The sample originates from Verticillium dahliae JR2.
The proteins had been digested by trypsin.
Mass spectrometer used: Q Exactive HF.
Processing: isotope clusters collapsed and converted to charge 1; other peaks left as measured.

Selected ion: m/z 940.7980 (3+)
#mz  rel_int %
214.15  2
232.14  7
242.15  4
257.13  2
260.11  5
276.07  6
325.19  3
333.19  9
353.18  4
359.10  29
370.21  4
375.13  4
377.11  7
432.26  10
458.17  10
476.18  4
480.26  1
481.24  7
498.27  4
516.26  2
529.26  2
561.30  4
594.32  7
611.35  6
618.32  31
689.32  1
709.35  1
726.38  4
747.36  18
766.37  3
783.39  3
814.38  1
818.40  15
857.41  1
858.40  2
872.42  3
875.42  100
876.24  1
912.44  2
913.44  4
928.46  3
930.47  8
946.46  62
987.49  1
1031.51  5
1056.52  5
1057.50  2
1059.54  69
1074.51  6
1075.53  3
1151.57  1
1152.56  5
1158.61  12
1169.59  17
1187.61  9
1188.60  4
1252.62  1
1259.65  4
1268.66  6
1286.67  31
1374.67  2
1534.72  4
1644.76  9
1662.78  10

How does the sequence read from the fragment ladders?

The precursor's neutral mass is 2819.372 Da, given m/z 940.7980 and charge 3+.

Starting from water plus a proton (19.018), the y series reads from the C-terminus:
y2 232.14: +213.12 = a mass that would fit G + R, or N + V
y3 333.19: +101.05 = T
y4 432.26: +99.07 = V
y5 561.30: +129.04 = E
y6 618.32: +57.02 = G
y7 747.36: +129.04 = E
y8 818.40: +71.04 = A
y9 875.42: +57.02 = G
y10 946.46: +71.04 = A
y11 1059.54: +113.08 = L/I
y12 1158.61: +99.07 = V
y13 1259.65: +101.04 = T
y14 1374.67: +115.02 = D
y15 1534.72: +160.05 = C(+57.02)
Interval from the last y ion to the full peptide (MH+): 1285.66 = a gap of unknown composition

b series from the N-terminal end, starting value H+ (1.007):
b2 242.15: +241.14 = a mass that would fit L/I + Q
b? 370.21: +128.06 = a mass that would fit Q, or A + G
b? 498.27: +128.06 = Q
b? 611.35: +113.08 = L/I
b? 726.38: +115.03 = D
b? 783.39: +57.01 = G
b? 930.47: +147.08 = F
b? 987.49: +57.02 = G
b? 1074.51: +87.02 = S
b? 1187.61: +113.10 = L/I
b? 1286.67: +99.06 = V
b? 1662.78: +376.11 = a gap of unknown composition

So far the sequence reads [241.14][128.06]QLDGFGSLVC[Carbamidomethyl]DTVLAGAEGEVT[213.12], with masses in place of the unread parts. Leu and Ile weigh the same, so both are written L.

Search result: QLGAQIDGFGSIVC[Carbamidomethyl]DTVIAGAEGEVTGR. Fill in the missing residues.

Gap 241.14 -> QL (241.143)
Gap 128.06 -> GA (128.059)
Gap 213.12 -> GR (213.123)
Peptide mass: 2819.376 Da (calculated).

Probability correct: 0.99
Explained peaks:
ion	m/z
y2	232.14
y3	333.19
y4	432.26
y5	561.30
y6	618.32
y7	747.36
y8	818.40
y9	875.42
y10	946.46
y11	1059.54
y12	1158.61
y13	1259.65
y14	1374.67
y15	1534.72
b2	242.15
b4	370.21
b5	498.27
b6	611.35
b7	726.38
b8	783.39
b9	930.47
b10	987.49
b11	1074.51
b12	1187.61
b13	1286.67
b16	1662.78
y9-H2O	857.41
y9-NH3	858.40
y10-H2O	928.46
y25-H2O^2	1252.62
b4-NH3	353.18
b5-H2O	480.26
b5-NH3	481.24
b6-NH3	594.32
b7-NH3	709.35
b8-NH3	766.37
b9-NH3	913.44
b11-H2O	1056.52
b11-NH3	1057.50
b12-H2O	1169.59
b13-H2O	1268.66
b16-H2O	1644.76
a2	214.15
int. GAQ	257.13
int. VC[Carbamidomethyl]	260.11
int. C[Carbamidomethyl]D	276.07
int. C[Carbamidomethyl]DT-H2O	359.10
int. VC[Carbamidomethyl]D	375.13
int. C[Carbamidomethyl]DT	377.11
int. VC[Carbamidomethyl]DT	476.18